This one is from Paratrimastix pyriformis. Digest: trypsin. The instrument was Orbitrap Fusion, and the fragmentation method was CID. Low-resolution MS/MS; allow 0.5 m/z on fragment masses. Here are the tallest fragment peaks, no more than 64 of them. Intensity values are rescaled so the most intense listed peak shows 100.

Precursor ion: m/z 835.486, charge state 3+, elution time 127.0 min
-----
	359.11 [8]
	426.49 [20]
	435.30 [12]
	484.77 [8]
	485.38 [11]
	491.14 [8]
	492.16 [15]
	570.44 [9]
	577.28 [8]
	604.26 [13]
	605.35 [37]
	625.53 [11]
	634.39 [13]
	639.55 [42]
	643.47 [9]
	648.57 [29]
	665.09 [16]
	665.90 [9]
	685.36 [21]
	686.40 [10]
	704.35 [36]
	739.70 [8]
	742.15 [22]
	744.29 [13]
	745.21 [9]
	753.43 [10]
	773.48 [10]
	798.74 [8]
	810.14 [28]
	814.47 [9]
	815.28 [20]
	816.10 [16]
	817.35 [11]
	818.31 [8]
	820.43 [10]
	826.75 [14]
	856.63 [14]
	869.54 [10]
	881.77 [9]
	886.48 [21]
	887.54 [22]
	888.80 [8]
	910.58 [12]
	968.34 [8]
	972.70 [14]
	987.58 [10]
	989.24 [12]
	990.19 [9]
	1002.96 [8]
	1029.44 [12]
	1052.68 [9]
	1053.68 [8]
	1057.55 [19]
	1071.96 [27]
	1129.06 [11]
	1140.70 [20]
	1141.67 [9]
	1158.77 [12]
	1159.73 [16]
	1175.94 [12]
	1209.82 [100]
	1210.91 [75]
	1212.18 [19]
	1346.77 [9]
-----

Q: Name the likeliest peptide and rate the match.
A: (+229.16)-AVVADTTVATHPLLAATAAVVGAR (0.99)

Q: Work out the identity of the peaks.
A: 1209.82 -> y13, 1210.91 -> y13 iso1, 605.35 -> y13²⁺, 648.57 -> b11²⁺, 810.14 -> b14²⁺, 887.54 -> b7, 886.48 -> y10, 685.36 -> b5, 1140.70 -> b10-H2O, 1057.55 -> b9, 744.29 -> y8 or b13-H2O²⁺, 1158.77 -> b10, 910.58 -> y19²⁺, 869.54 -> b7-H2O or y10-NH3, 753.43 -> b13²⁺, 686.40 -> b5 iso1, 1346.77 -> y14, 643.47 -> y7, 570.44 -> b4, 1141.67 -> b10-H2O iso1, 968.34 -> y20²⁺

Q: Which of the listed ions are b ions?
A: b4, b5, b7, b9, b10, b11, b13 and b14.